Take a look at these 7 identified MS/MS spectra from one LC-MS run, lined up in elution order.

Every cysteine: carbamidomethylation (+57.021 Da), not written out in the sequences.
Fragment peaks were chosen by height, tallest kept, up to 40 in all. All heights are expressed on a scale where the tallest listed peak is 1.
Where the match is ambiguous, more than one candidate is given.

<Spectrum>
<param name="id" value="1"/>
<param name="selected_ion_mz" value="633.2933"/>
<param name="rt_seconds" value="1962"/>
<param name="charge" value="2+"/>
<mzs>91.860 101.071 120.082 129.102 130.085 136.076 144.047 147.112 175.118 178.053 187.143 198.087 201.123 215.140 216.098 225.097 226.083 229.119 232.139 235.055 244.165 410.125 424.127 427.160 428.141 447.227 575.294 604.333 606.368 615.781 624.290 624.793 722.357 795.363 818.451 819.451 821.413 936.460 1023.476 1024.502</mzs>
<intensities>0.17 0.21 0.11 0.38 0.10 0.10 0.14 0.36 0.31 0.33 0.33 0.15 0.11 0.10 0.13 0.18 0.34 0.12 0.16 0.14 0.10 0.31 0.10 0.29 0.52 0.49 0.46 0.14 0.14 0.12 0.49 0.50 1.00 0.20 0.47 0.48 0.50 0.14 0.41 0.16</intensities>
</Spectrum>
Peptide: QNSDVFQSQGR
Certainty: 99%
Calculated mass: 1264.5796 Da
Intensity explained: 58%
Backbone bonds with an ion: 8 of 10
Observed mass: 1264.572 Da
Annotation: {"722.36": "y(6)", "428.14": "b(4)-17", "821.41": "y(7)", "624.79": "prec-17^2+", "447.23": "y(4)", "624.29": "prec-18^2+", "575.29": "y(5)", "1023.48": "y(9)", "226.08": "b(2)-17", "175.12": "y(1)", "427.16": "b(4)-18", "101.07": "a(1)", "225.10": "b(2)-18", "232.14": "y(2)", "198.09": "internal QS-18", "936.46": "y(8)", "216.10": "internal QS", "120.08": "imm F"}

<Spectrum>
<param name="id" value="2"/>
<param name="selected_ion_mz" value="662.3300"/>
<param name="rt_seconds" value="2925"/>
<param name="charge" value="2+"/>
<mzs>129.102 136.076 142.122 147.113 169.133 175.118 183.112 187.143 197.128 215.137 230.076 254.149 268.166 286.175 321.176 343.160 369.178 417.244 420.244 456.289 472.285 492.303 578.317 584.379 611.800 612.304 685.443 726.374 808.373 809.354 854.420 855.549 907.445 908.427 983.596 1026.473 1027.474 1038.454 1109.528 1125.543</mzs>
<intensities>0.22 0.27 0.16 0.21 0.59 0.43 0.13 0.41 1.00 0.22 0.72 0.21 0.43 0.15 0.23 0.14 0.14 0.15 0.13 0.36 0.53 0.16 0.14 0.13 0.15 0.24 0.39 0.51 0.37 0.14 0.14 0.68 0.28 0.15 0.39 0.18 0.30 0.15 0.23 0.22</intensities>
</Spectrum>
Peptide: LTAMVDDSAVSSK
Certainty: 90%
Calculated mass: 1322.6388 Da
Intensity explained: 34%
Backbone bonds with an ion: 8 of 12
Observed mass: 1322.645 Da
Annotation: {"197.13": "b(2)-18", "268.17": "b(3)-18", "187.14": "a(2)", "808.37": "y(8)", "907.45": "y(9)", "321.18": "y(3)", "1109.53": "y(11)", "129.10": "y(1)-18", "215.14": "b(2)", "147.11": "y(1)", "286.18": "b(3)", "578.32": "y(6)", "420.24": "y(4)"}

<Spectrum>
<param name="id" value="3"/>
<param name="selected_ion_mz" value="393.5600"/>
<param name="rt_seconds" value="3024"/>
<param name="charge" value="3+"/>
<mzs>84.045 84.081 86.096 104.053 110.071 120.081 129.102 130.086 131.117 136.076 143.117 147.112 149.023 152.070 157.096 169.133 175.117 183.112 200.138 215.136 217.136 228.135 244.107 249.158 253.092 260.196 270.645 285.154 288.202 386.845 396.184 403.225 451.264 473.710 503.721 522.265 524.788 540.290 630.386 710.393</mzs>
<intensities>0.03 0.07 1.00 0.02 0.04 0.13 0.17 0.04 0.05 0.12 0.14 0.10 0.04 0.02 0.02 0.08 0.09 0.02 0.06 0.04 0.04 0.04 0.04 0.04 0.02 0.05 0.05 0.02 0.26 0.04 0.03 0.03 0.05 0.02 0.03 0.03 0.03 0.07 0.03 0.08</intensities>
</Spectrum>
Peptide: IQNLGIHDIR
Certainty: 99%
Calculated mass: 1177.6568 Da
Intensity explained: 58%
Backbone bonds with an ion: 5 of 9
Observed mass: 1177.658 Da
Annotation: {"86.10": "imm L/I", "288.20": "y(2)", "175.12": "y(1)", "710.39": "y(6)", "540.29": "y(4)", "200.14": "internal NL-28", "270.65": "y(4)^2+", "451.26": "b(4)-18", "110.07": "imm H", "228.14": "internal NL", "84.05": "imm Q-17", "524.79": "y(9)-17^2+", "403.23": "y(3)", "522.27": "y(4)-18", "253.09": "internal HD", "285.15": "internal NLG"}

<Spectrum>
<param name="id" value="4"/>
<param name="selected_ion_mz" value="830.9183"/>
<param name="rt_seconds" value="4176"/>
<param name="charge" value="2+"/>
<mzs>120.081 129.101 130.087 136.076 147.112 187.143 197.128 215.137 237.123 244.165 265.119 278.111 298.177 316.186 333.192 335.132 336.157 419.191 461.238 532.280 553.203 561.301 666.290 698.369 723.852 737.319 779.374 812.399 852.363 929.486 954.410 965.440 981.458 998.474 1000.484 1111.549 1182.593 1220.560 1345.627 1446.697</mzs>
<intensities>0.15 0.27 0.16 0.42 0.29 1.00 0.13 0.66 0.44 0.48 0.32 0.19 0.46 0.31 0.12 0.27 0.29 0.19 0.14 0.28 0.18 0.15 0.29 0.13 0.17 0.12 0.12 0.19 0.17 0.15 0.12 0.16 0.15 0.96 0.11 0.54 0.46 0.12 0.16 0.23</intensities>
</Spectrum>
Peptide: TITYAIGENHDLWK
Certainty: 99%
Calculated mass: 1659.8257 Da
Intensity explained: 73%
Backbone bonds with an ion: 10 of 13
Observed mass: 1659.822 Da
Annotation: {"187.14": "a(2)", "998.47": "y(8)", "215.14": "b(2)", "1111.55": "y(9)", "298.18": "b(3)-18", "1182.59": "y(10)", "237.12": "internal TY-28", "136.08": "imm Y", "265.12": "internal TY", "316.19": "b(3)", "147.11": "y(1)", "336.16": "internal TYA", "532.28": "b(5)-18", "129.10": "y(1)-18", "1446.70": "y(12)", "812.40": "y(6)", "723.85": "y(12)^2+", "1345.63": "y(11)", "130.09": "y(1)-17", "561.30": "y(4)", "461.24": "b(4)-18", "698.37": "y(5)", "197.13": "b(2)-18", "333.19": "y(2)"}

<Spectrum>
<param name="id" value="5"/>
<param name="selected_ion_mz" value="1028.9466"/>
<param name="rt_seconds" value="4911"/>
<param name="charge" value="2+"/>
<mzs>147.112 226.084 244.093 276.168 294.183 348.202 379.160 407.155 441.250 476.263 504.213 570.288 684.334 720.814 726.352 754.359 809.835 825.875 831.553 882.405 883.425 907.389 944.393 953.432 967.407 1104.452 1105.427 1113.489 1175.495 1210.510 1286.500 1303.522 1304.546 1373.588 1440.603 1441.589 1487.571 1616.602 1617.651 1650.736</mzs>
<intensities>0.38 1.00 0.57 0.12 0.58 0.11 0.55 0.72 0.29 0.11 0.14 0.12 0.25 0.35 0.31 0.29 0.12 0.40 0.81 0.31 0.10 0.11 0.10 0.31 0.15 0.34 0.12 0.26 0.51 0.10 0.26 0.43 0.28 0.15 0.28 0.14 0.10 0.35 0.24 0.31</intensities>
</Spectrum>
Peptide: [Acetyl]-SNYPLHQACMENEFFK
Certainty: 99%
Calculated mass: 2055.8819 Da
Intensity explained: 79%
Backbone bonds with an ion: 13 of 15
Observed mass: 2055.879 Da
Annotation: {"226.08": "b(2)-18", "407.16": "b(3)", "294.18": "y(2)", "244.09": "b(2)", "379.16": "a(3)", "1175.50": "y(9)", "1303.52": "y(10)", "825.88": "y(13)^2+", "147.11": "y(1)", "720.81": "y(11)^2+", "1104.45": "y(8)", "726.35": "a(6)", "953.43": "b(8)", "1650.74": "y(13)", "882.41": "b(7)", "441.25": "y(3)", "754.36": "b(6)", "1440.60": "y(11)", "1286.50": "y(10)-17", "1113.49": "b(9)", "684.33": "y(5)", "1373.59": "b(11)", "504.21": "b(4)", "276.17": "y(2)-18", "570.29": "y(4)", "476.26": "internal PLHQ", "907.39": "y(14)^2+", "348.20": "internal PLH"}

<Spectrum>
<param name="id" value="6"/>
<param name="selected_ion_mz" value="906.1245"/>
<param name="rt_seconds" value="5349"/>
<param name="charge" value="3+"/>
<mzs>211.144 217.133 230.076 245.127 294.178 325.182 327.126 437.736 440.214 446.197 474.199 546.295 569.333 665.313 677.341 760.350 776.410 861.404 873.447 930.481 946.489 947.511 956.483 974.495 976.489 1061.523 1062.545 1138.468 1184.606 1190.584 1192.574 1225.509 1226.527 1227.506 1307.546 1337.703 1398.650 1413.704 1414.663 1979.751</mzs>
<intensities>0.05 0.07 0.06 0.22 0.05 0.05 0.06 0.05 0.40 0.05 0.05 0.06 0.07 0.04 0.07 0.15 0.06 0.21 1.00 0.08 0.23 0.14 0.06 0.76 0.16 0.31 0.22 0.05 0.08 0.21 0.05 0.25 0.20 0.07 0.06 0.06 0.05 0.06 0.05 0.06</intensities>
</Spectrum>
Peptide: EYRPVDTIPLNDLESTPVMVNSAR
Certainty: 90%
Calculated mass: 2715.3538 Da
Intensity explained: 65%
Backbone bonds with an ion: 12 of 23
Observed mass: 2715.352 Da
Annotation: {"873.45": "y(8)", "974.50": "b(8)", "440.21": "internal PLND", "1061.52": "y(10)", "946.49": "a(8)", "1190.58": "y(11)", "861.40": "b(7)", "760.35": "b(6)", "1184.61": "b(10)", "677.34": "y(6)", "956.48": "b(8)-18", "776.41": "y(7)", "546.30": "y(5)", "1413.70": "b(12)", "230.08": "internal ND", "1192.57": "b(21)^2+", "211.14": "internal IP", "325.18": "internal PLN"}

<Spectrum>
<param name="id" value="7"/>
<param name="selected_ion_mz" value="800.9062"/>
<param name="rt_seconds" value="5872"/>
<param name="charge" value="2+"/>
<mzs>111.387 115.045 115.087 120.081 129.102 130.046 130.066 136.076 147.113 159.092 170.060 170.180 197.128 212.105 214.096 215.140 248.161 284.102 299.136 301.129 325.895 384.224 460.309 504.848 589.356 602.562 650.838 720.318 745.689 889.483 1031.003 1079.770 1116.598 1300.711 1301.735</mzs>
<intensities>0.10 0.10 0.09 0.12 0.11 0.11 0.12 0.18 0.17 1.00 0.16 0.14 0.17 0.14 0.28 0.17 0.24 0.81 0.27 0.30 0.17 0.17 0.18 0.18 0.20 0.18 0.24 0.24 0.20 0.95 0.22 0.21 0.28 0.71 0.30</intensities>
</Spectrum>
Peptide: WNPSNIWNEVITK
Certainty: 99%
Calculated mass: 1599.8045 Da
Intensity explained: 65%
Backbone bonds with an ion: 7 of 12
Observed mass: 1599.798 Da
Annotation: {"159.09": "imm W", "889.48": "y(7)", "284.10": "b(2)-17", "1300.71": "y(11)", "301.13": "b(2)", "1116.60": "y(9)", "299.14": "internal NPS", "248.16": "y(2)", "650.84": "y(11)^2+", "589.36": "y(5)", "460.31": "y(4)", "147.11": "y(1)", "197.13": "internal IT-18", "215.14": "internal IT", "212.11": "internal NP", "129.10": "y(1)-18"}

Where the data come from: Species of origin: Saccharomyces cerevisiae. The sample: strain: S288c (ATCC 204508); material: tryptic digest of whole cells with spiked-in protein digests; spike-in mixture: sample 1. The peptides come from proteins digested with trypsin. Fragmentation was carried out by HCD, with Q Exactive as the instrument.